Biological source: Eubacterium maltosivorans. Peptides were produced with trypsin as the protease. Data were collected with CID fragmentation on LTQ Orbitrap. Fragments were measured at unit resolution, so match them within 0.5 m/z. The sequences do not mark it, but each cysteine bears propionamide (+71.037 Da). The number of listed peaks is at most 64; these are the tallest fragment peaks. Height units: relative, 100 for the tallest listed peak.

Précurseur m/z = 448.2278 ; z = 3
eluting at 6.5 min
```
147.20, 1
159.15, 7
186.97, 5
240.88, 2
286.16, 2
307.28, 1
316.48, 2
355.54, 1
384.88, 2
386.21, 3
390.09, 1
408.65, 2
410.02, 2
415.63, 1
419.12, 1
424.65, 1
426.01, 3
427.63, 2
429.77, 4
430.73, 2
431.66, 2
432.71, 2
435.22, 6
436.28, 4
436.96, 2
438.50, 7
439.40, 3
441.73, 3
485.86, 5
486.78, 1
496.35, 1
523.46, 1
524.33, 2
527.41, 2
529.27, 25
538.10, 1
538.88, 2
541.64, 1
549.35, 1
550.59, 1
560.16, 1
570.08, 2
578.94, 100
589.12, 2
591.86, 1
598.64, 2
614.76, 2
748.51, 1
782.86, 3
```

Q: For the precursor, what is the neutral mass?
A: That works out to 1341.662 Da: (m/z − 1.00728) × 3.

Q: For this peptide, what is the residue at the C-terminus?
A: K = lysine.

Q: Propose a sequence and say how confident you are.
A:
- SVVSGNNVTHSNK (confidence 0.99)

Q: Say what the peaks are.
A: 485.86 [y9++]; 529.27 [y10++]; 578.94 [y11++]; 186.97 [b2]; 429.77 [b9++]; 598.64 [b12++]; 159.15 [a2]

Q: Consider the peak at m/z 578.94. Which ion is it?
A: The ion at m/z 578.94 is y11++, corresponding to the last 11 residues (VSGNNVTHSNK), charge 2+.

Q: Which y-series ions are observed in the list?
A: y9, y10 and y11.

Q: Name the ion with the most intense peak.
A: Identity of m/z 578.94: y11++ - the last 11 residues (VSGNNVTHSNK), charge 2+.

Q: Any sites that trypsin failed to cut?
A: No, none.